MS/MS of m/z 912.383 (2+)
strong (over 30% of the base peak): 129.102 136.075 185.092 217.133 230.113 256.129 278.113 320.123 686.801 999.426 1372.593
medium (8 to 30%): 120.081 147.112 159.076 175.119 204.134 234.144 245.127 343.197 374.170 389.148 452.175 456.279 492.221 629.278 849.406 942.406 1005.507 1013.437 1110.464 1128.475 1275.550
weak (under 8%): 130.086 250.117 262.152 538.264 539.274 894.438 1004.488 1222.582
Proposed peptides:
1. SSYNPFEGPSEHC(cam)QGK - high, 99%
Mods: carbamidomethylation on C13
Formula: C77H110N22O28S
Monoisotopic mass: 1822.7581 Da
Taxon: Mus musculus
Measured neutral mass: 1822.751 Da
Order taken from the database: S1-N4, P9-E11, C13-Q14
Assignments:
120.081 imm F
129.102 y1-H2O
130.086 y1-NH3
136.075 imm Y
147.112 y1
185.092 internal PS
204.134 y2
217.133 internal PF-CO
245.127 internal PF
250.117 internal YN-CO
278.113 internal YN
320.123 b3-H2O
374.170 internal PFE
452.175 b4
492.221 y4
629.278 y5
686.801 y12(2+)
942.406 y8
999.426 y9
1110.464 y10-H2O
1128.475 y10
1275.550 y11
1372.593 y12

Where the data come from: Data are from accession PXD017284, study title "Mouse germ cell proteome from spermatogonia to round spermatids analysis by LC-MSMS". Source organism: Mus musculus. Sample conditions: material: male germ cells; time: round spermatids; fraction: fraction 1. The sample was digested using trypsin. Instrument = Q Exactive HF; fragmentation = HCD.